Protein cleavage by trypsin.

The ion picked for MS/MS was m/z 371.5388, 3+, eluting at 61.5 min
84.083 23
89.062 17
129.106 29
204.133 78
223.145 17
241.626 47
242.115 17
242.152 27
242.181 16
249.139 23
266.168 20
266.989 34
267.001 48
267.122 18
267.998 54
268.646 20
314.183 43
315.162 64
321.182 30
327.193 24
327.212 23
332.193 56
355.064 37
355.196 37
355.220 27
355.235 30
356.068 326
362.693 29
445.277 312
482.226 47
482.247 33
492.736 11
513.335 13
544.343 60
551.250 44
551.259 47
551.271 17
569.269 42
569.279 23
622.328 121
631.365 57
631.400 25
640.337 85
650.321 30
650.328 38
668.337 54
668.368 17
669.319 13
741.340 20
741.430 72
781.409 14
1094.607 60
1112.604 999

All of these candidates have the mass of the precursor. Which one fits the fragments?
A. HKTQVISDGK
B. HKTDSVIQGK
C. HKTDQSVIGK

Option B: HKTDSVIQGK.

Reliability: confident, 99%
Assignments: y2+ = 204.133; y3+ = 332.193; y4+ = 445.277; y4++ = 223.145; y5+ = 544.343; b4+ = 482.226; b5+ = 569.269; b6+ = 668.337; b7+ = 781.409; y3-H2O+ = 314.183; y3-NH3+ = 315.162; b2-NH3+ = 249.139; b5-H2O+ = 551.259; b6-H2O+ = 650.328; a6+ = 640.337; precursor+ = 1112.604